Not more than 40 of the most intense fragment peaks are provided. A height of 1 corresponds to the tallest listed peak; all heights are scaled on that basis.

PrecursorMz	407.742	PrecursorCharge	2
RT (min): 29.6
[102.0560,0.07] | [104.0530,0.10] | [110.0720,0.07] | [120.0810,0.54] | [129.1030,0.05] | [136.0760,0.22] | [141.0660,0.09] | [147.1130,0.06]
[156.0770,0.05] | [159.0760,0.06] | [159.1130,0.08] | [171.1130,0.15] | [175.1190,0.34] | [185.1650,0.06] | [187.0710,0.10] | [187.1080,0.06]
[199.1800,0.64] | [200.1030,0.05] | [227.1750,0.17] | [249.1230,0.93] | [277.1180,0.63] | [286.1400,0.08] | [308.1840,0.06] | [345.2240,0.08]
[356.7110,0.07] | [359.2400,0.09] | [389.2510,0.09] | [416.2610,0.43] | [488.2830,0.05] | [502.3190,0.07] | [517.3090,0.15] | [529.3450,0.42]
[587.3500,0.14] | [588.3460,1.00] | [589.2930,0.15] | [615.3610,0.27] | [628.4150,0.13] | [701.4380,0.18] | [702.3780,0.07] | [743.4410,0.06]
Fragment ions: y1 (175.1190); y3 (345.2240); y4 (416.2610); y5 (529.3450); y6 (628.4150); y7 (743.4410); b2 (187.0710); b3 (286.1400); a2 (159.0760)
Rank 1: ADVLAAVR (99%)
Mods: none; Backbone bonds with an ion: 6 of 7; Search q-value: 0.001; Protein: Putative arylamide transporter (Rv2571c, P9WL89); Location: 181-188; Organism: Mycobacterium tuberculosis; Neutral mass: 813.469 Da

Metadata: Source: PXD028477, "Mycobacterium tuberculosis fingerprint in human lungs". Species listed for the study: Homo sapiens and Mycobacterium tuberculosis H37Rv. Sample details: material: exhaled breath condensate; extract: total protein, trypsin digest. Proteolysis was carried out with trypsin. The instrument in this experiment was Q Exactive HF-X.